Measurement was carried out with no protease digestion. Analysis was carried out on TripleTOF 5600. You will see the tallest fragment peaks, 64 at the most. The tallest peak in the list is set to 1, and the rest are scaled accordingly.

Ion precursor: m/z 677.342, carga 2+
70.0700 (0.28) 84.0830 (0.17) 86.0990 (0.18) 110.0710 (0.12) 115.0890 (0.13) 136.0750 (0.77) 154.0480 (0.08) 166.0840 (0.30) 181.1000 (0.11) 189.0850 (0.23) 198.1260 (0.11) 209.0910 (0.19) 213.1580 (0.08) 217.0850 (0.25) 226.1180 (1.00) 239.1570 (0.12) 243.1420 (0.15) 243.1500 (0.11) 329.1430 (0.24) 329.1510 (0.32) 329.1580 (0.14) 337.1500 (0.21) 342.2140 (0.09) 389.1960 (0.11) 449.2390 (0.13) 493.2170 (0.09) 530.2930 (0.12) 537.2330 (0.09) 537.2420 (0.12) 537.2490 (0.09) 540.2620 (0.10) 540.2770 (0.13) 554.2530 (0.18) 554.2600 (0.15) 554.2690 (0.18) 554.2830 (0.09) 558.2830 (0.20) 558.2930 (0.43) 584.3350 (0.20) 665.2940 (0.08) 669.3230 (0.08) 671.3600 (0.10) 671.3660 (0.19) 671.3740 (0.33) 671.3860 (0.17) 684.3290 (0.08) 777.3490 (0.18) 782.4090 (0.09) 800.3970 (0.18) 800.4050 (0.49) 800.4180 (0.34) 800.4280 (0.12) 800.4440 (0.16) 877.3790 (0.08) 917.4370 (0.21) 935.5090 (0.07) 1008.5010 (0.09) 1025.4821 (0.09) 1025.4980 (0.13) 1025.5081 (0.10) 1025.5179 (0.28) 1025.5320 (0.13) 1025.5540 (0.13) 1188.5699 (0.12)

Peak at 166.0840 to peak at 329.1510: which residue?
gap=163.0670; residue=tyrosine (Y); residue mass=163.0633

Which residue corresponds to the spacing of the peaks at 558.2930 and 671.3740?
The step is 113.0810; leucine or isoleucine (L/I) has residue mass 113.0841 and matches it.

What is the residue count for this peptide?
Residues: 11.

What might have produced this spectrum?
SENKVIEPQYF (confident)

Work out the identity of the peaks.
86.0990 → immonium L/I
136.0750 → immonium Y
166.0840 → y1
189.0850 → a2
217.0850 → b2
329.1510 → y2
342.2140 → internal NKV
449.2390 → b8(2+)
530.2930 → a5
537.2330 → y4-17
540.2770 → b5-18
554.2600 → y4
558.2930 → b5
665.2940 → y5-18
671.3740 → b6
782.4090 → b7-18
800.4180 → b7
1008.5010 → b9-17
1025.5320 → b9
1188.5699 → b10

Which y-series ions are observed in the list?
y1, y2 and y4.

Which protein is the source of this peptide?
Leucine-rich PPR motif-containing protein, mitochondrial (LRPPRC, P42704), residues 1206 to 1216.

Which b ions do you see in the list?
b2, b5, b6, b7, b8, b9 and b10.

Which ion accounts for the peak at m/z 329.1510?
What appears at m/z 329.1510 is y2, namely the last 2 residues (YF), charge 1+.